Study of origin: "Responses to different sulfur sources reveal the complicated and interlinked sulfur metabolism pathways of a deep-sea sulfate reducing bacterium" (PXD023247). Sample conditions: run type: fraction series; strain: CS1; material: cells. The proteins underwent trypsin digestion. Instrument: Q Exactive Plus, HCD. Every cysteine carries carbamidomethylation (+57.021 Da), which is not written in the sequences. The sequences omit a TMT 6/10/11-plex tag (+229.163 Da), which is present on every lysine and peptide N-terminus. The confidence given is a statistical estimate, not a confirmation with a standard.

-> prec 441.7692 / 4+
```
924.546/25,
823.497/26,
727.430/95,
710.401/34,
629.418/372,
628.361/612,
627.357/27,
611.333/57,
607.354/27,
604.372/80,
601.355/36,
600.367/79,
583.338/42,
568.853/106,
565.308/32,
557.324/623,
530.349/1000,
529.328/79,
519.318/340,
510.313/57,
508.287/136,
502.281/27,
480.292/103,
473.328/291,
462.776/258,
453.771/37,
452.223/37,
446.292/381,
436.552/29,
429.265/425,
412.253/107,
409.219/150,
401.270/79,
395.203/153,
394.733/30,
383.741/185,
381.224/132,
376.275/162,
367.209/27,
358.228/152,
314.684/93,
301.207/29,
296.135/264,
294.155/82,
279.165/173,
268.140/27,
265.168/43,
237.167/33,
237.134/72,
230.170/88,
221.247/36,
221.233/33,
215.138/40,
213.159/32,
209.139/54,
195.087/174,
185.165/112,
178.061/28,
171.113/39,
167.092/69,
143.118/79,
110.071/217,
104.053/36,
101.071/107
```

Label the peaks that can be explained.
376.275 y1+, 473.328 y2+, 237.167 y2++, 530.349 y3+, 629.418 y4+, 383.741 y5++, 823.497 y6+, 412.253 y6++, 924.546 y7+, 462.776 y7++, 519.318 y8++, 568.853 y9++, 604.372 y10++, 301.207 b1+, 358.228 b2+, 429.265 b3+, 557.324 b4+, 628.361 b5+, 727.430 b6+, 453.771 y7-H2O++, 510.313 y8-H2O++, 611.333 b5-NH3+, 710.401 b6-NH3+, 401.270 a3+, 529.328 a4+, 600.367 a5+, 143.118 int AV-CO, 167.092 int GH-CO, 171.113 int AV, 185.165 int VI-CO, 195.087 int GH, 209.139 int HV-CO, 213.159 int VI, 215.138 int IT, 237.134 int HV, 294.155 int GHV, 296.135 int TGH, 395.203 int TGHV, 409.219 int ITGH, 101.071 imm. Q, 110.071 imm. H, 230.170 whole tag

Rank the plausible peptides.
{"AGAQAVITGHVGPK": 0.99}

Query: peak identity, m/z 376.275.
The signal at m/z 376.275 is annotated y1+: the last residue (K), charge 1+.

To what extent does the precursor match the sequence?
The deviation from the calculated m/z of 441.7688 is +1.0 ppm.